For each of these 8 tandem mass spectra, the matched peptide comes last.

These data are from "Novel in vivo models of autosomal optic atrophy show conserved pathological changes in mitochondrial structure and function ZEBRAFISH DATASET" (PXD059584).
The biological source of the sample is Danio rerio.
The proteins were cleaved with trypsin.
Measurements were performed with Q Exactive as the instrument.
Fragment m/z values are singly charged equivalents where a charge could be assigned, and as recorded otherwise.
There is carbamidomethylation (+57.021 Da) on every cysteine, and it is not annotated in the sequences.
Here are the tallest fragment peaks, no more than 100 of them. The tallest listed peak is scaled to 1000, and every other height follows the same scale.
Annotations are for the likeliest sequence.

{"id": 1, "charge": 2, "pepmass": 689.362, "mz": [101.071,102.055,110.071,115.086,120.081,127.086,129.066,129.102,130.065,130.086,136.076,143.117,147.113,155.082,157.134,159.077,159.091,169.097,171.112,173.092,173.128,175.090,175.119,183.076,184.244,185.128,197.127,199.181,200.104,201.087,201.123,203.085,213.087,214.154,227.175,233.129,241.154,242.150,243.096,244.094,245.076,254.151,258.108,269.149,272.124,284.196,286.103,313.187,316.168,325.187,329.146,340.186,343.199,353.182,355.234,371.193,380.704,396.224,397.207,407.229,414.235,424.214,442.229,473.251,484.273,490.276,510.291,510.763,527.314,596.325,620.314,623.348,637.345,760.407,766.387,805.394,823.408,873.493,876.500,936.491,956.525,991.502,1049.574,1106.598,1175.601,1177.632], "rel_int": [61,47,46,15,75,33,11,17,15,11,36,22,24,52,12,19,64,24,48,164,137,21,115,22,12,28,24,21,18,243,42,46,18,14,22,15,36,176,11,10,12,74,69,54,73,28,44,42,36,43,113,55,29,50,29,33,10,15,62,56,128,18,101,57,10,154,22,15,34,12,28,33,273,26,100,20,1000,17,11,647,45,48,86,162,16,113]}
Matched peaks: 175.119 y1 | 490.276 y4 | 637.345 y5 | 766.387 y6 | 823.408 y7 | 936.491 y8 | 1049.574 y9 | 1106.598 y10 | 1177.632 y11 | 201.087 b2 | 272.124 b3 | 329.146 b4 | 442.229 b5 | 473.251 y4-NH3 | 620.314 y5-NH3 | 805.394 y7-H2O | 183.076 b2-H2O | 424.214 b5-H2O | 173.092 a2 | 414.235 a5 | 101.071 int(AG-CO) | 129.066 int(AG) | 143.117 int(GL-CO) | 169.097 int(PA) | 171.112 int(GL) | 199.181 int(LL-CO) | 227.175 int(LL) | 242.150 int(AGL) | 258.108 int(EAG) | 284.196 int(GLL) | 316.168 int(FPA) | 355.234 int(AGLL) | 371.193 int(EAGL) | 102.055 imm(E) | 120.081 imm(F)
Peptide candidates:
1. AEAGLLGEFPAFR	99%
Elemental formula: C64H96N16O18
Monoisotopic mass: 1376.7089 Da
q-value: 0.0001
Protein match: Vitellogenin 2 (vtg2, Q1MTC4)
Measured neutral mass: 1376.709 Da

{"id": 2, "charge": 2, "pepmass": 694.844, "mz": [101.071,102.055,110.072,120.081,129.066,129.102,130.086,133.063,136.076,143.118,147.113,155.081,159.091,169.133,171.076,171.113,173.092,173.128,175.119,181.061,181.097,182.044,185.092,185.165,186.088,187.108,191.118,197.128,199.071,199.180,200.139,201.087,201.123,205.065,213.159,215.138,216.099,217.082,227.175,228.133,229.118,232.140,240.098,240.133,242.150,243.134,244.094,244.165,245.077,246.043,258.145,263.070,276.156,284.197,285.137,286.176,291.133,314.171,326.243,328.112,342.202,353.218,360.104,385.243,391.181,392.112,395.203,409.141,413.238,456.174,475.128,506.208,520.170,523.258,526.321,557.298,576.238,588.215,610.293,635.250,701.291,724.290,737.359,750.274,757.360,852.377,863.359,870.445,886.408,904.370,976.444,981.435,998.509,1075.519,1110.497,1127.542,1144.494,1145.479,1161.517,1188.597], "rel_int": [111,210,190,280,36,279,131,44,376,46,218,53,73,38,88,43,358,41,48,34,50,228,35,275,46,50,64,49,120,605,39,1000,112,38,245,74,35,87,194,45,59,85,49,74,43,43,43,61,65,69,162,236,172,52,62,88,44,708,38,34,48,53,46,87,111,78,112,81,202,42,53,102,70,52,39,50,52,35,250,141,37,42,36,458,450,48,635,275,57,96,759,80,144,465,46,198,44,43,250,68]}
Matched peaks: 147.113 y1 | 276.156 y2 | 391.181 y3 | 506.208 y4 | 635.250 y5 | 750.274 y6 | 863.359 y7 | 976.444 y8 | 1075.519 y9 | 1188.597 y10 | 201.087 b2 | 314.171 b3 | 413.238 b4 | 526.321 b5 | 998.509 b9 | 129.102 y1-H2O | 130.086 y1-NH3 | 258.145 y2-H2O | 173.092 a2 | 286.176 a3 | 385.243 a4 | 185.165 int(IV-CO) | 199.180 int(LI-CO) | 201.123 int(ID-CO) | 213.159 int(IV) | 215.138 int(EI-CO) | 217.082 int(DE-CO) | 227.175 int(LI) | 229.118 int(ID) | 243.134 int(EI) | 245.077 int(DE) | 326.243 int(IVL) | 342.202 int(EIV) | 360.104 int(DED) | 475.128 int(DEDD) | 102.055 imm(E)
Peptide candidates:
1. AEIVLIDEDDEK	99%
Elemental formula: C59H97N13O25
Monoisotopic mass: 1387.6719 Da
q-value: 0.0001
Protein match: Palm2 and akap2 fusion isoform X1 (palm2akap2, A0AB32U0R7)
Measured neutral mass: 1387.673 Da

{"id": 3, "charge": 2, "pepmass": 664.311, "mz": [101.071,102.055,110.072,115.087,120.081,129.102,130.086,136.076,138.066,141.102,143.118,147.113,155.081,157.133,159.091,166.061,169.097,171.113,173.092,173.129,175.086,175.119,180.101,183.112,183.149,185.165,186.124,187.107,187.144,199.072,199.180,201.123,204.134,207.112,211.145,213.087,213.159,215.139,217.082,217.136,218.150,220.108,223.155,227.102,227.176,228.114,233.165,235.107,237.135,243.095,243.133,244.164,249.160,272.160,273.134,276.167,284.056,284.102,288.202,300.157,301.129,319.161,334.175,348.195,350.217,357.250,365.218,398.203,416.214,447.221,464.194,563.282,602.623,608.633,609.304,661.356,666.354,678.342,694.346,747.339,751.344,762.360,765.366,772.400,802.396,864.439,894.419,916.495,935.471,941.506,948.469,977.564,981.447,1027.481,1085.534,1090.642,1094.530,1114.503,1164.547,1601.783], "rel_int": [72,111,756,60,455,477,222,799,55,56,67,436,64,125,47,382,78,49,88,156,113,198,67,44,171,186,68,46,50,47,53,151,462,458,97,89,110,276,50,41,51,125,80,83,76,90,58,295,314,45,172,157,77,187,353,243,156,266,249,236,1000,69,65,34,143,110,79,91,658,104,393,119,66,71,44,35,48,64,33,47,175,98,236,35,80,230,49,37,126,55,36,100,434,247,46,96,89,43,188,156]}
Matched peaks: 147.113 y1 | 204.134 y2 | 319.161 y3 | 416.214 y4 | 563.282 y5 | 751.344 y7 | 1027.481 y9 | 1164.547 y10 | 301.129 b2 | 464.194 b3 | 129.102 y1-H2O | 130.086 y1-NH3 | 186.124 y2-H2O | 187.107 y2-NH3 | 398.203 y4-H2O | 273.134 a2 | 143.118 int(IG-CO) | 171.113 int(IG) | 213.087 int(PD) | 334.175 int(YIG) | 110.072 imm(H) | 120.081 imm(F) | 136.076 imm(Y)
Peptide candidates:
1. YHYIGMFPDGK	99%
Elemental formula: C63H86N14O16S
Monoisotopic mass: 1326.6067 Da
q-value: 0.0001
Protein match: peptidylprolyl isomerase (fkbp9, Q6DBZ1)
Measured neutral mass: 1326.607 Da

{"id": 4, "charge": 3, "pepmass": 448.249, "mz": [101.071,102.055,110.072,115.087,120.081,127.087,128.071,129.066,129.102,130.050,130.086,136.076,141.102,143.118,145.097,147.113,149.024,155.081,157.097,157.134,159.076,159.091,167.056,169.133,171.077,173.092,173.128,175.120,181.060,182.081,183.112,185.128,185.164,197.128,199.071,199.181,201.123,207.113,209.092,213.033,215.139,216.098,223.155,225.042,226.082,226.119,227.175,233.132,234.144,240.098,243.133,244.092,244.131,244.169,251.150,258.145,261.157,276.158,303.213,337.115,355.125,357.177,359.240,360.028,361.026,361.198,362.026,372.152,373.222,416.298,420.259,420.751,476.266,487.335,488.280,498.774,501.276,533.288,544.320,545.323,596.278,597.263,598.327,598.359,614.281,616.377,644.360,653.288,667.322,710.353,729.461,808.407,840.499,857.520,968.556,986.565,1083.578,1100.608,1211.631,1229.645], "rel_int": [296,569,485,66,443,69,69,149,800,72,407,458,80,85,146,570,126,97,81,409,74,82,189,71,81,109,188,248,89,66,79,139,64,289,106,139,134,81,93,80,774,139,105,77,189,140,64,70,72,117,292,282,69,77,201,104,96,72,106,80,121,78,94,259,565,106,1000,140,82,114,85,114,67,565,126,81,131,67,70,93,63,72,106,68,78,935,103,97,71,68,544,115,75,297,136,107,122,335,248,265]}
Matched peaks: 147.113 y1 | 303.213 y2 | 416.298 y3 | 487.335 y4 | 244.169 y4++ | 616.377 y5 | 729.461 y6 | 857.520 y7 | 986.565 y8 | 1100.608 y9 | 1229.645 y10 | 243.133 b2 | 357.177 b3 | 614.281 b5 | 129.102 y1-H2O | 130.086 y1-NH3 | 598.359 y5-H2O | 840.499 y7-NH3 | 420.259 y7-H2O++ | 420.751 y7-NH3++ | 968.556 y8-H2O | 1083.578 y9-NH3 | 1211.631 y10-H2O | 215.139 a2 | 372.152 int(NEQ) | 101.071 imm(Q) | 102.055 imm(E)
Peptide candidates:
1. LENEQIEALRK	99%
Elemental formula: C57H99N17O20
Monoisotopic mass: 1341.7252 Da
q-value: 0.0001
Protein match: Methionine--tRNA ligase, cytoplasmic (mars1, A0AB32TPL0)
Measured neutral mass: 1341.725 Da

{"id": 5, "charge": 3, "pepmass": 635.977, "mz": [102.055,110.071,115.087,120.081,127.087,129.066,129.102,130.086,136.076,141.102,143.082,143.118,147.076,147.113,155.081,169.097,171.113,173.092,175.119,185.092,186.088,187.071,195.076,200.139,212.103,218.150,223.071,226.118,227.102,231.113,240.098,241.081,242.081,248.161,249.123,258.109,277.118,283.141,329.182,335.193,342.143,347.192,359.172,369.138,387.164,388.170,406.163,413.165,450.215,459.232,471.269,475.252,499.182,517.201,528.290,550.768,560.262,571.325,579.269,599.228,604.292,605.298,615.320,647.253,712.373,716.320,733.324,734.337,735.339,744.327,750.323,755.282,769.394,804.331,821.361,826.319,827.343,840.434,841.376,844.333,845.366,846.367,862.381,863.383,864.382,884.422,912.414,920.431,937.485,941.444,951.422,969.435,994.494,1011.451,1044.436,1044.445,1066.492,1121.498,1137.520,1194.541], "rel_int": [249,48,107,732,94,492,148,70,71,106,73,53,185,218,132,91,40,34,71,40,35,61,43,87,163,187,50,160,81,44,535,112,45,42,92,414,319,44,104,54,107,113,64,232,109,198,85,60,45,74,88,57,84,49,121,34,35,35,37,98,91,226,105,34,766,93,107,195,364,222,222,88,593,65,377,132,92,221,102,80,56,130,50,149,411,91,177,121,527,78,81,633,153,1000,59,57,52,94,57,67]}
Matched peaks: 175.119 y1 | 471.269 y5 | 528.290 y6 | 615.320 y7 | 712.373 y8 | 769.394 y9 | 840.434 y10 | 937.485 y11 | 994.494 y12 | 744.327 b8 | 841.376 b9 | 912.414 b10 | 969.435 b11 | 1066.492 b12 | 1137.520 b13 | 1194.541 b14 | 951.422 b11-H2O | 560.262 b13-H2O++ | 884.422 a10 | 941.444 a11 | 226.118 int(AGP) | 240.098 int(GEA-H2O) | 258.109 int(GEA) | 283.141 int(GPAG) | 102.055 imm(E)
Peptide candidates:
1. TGDRGEAGPAGPAGPSGPAGAR	99%
Elemental formula: C77H124N28O29
Monoisotopic mass: 1904.9089 Da
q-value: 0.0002
Protein match: Collagen, type I, alpha 1b precursor (col1a1b, Q6PEI9)
Measured neutral mass: 1904.909 Da

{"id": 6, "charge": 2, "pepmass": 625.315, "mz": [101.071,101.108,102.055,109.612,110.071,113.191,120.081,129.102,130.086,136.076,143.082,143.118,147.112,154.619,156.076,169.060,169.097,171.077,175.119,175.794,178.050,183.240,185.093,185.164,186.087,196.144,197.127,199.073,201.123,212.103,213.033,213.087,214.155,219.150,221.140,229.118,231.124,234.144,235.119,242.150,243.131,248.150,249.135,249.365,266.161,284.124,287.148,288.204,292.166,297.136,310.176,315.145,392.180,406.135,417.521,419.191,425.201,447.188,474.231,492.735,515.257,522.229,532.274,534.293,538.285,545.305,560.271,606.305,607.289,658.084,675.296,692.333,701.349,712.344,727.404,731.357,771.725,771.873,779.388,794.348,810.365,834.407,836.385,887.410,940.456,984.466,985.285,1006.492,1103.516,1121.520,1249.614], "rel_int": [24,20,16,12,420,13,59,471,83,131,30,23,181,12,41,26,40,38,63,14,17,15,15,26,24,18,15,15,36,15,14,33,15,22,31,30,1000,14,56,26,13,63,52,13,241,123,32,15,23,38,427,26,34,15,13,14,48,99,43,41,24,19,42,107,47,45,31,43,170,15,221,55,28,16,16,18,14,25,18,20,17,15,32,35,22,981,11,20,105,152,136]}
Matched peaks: 147.112 y1 | 310.176 y2 | 425.201 y3 | 538.285 y4 | 701.349 y5 | 887.410 y7 | 984.466 y8 | 492.735 y8++ | 1121.520 y9 | 266.161 b2 | 712.344 b6 | 940.456 b8 | 1103.516 b9 | 129.102 y1-H2O | 130.086 y1-NH3 | 292.166 y2-H2O | 248.150 b2-H2O | 249.135 b2-NH3 | 101.108 a1 | 1249.614 prec | 201.123 int(ID-CO) | 229.118 int(ID) | 235.119 int(HP) | 284.124 int(PGE) | 392.180 int(YID) | 447.188 int(PGEY) | 560.271 int(PGEYI) | 675.296 int(PGEYID) | 102.055 imm(E) | 110.071 imm(H) | 136.076 imm(Y)
Peptide candidates:
1. KHPGEYIDYK	99%
Elemental formula: C58H84N14O17
Monoisotopic mass: 1248.6139 Da
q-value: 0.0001
Protein match: Retinoid isomerohydrolase (rpe65a, Q6PBW5)
Measured neutral mass: 1248.615 Da

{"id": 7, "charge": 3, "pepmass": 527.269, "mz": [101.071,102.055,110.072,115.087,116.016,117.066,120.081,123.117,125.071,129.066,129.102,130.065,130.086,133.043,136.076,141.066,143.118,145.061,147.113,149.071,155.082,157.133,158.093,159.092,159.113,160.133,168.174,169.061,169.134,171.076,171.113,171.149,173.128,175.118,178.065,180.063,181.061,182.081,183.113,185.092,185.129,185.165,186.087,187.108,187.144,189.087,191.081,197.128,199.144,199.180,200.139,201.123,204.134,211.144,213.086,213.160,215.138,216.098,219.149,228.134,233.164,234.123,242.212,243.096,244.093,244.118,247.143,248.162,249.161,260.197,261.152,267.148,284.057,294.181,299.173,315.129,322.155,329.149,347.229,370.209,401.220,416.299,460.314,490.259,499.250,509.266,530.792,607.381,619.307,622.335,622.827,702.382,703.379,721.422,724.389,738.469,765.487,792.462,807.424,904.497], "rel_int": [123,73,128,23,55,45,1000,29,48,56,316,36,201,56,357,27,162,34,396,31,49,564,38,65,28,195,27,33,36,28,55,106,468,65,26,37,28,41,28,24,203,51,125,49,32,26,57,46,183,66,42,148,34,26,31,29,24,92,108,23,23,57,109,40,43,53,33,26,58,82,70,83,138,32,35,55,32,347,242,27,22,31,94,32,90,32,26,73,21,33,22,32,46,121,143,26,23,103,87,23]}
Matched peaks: 147.113 y1 | 260.197 y2 | 347.229 y3 | 460.314 y4 | 607.381 y5 | 721.422 y6 | 792.462 y7 | 185.129 b2 | 370.209 b4 | 499.250 b5 | 129.102 y1-H2O | 130.086 y1-NH3 | 157.133 a2 | 299.173 int(IAN) | 315.129 int(ANE) | 101.071 imm(Q) | 102.055 imm(E) | 120.081 imm(F) | 133.043 imm(C(cam))
Peptide candidates:
1. AIANECQANFISIK isolated at M+1	90%
Elemental formula: C68H111N19O22S
Monoisotopic mass: 1577.7872 Da
Measured neutral mass: 1578.785 Da (M+1 peak)

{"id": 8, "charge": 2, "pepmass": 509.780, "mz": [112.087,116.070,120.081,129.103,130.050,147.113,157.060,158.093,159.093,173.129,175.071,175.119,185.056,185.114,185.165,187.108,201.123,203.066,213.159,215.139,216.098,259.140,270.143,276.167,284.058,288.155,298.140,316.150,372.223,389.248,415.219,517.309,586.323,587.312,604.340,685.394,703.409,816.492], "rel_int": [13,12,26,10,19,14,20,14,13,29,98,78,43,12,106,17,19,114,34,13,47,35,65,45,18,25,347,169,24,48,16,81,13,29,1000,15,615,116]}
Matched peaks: 175.119 y1 | 276.167 y2 | 389.248 y3 | 517.309 y4 | 604.340 y5 | 703.409 y6 | 816.492 y7 | 203.066 b2 | 316.150 b3 | 415.219 b4 | 158.093 y1-NH3 | 259.140 y2-NH3 | 372.223 y3-NH3 | 587.312 y5-NH3 | 685.394 y6-H2O | 185.056 b2-H2O | 298.140 b3-H2O | 175.071 a2 | 288.155 a3 | 173.129 int(SL-CO) | 185.165 int(LV-CO) | 187.108 int(VS) | 201.123 int(SL) | 213.159 int(LV) | 215.139 int(LT) | 216.098 int(SQ) | 112.087 imm(R-NH3)
Peptide candidates:
1. DSLVSQLTR	99%
Elemental formula: C42H75N13O16
Monoisotopic mass: 1017.5455 Da
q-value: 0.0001
Measured neutral mass: 1017.545 Da